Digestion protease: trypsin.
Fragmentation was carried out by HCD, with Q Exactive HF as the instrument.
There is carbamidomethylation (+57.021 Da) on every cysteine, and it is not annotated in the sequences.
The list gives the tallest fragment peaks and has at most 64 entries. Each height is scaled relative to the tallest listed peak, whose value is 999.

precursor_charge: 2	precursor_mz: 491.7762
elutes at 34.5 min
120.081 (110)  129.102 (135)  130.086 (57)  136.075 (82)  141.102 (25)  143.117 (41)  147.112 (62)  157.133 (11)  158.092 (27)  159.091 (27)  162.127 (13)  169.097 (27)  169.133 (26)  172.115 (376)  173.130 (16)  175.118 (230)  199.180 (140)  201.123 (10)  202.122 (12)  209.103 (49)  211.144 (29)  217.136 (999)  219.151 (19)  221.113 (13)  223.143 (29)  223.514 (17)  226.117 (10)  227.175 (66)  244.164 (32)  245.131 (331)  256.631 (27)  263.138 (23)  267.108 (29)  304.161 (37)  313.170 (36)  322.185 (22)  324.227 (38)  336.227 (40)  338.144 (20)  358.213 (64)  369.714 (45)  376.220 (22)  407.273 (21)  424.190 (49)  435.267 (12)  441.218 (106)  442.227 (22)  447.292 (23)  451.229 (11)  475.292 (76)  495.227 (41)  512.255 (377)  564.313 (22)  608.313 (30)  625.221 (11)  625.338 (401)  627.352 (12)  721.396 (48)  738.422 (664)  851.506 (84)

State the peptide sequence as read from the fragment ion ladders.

For precursor m/z 491.7762 and charge 2+: neutral mass 981.538 Da.

y-ion ladder, read starting at the C-terminus, from H2O plus a proton (19.018):
y1 175.118: +156.100 = R
y2 304.161: +129.043 = E
y3 441.218: +137.057 = H
y4 512.255: +71.037 = A
y5 625.338: +113.083 = L/I
y6 738.422: +113.084 = L/I
y7 851.506: +113.084 = L/I
From the final y ion to the whole peptide (MH+): 131.04 = M

For the b series, read from the N-terminus and start from a proton (1.007):
b2 245.131: +244.124 = a gap, perhaps F + P, or L/I + M
b3 358.213: +113.082 = L/I

MILLAHER is the matched peptide, and its calculated mass is 981.543 Da. The ladders do not distinguish L from I.

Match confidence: confident
Peak identities: {"y1": 175.118, "y2": 304.161, "y3": 441.218, "y4": 512.255, "y4²⁺": 256.631, "y5": 625.338, "y5²⁺": 313.170, "y6": 738.422, "y6²⁺": 369.714, "y7": 851.506, "b2": 245.131, "b3": 358.213, "y1-NH3": 158.092, "y3-NH3": 424.190, "y4-NH3": 495.227, "y5-NH3": 608.313, "y6-NH3": 721.396, "a2": 217.136, "internal IL-CO": 199.180, "internal AH": 209.103, "internal IL": 227.175, "internal HE": 267.108, "internal LAH": 322.185, "internal AHE": 338.144, "internal LLAH": 435.267, "internal LAHE": 451.229}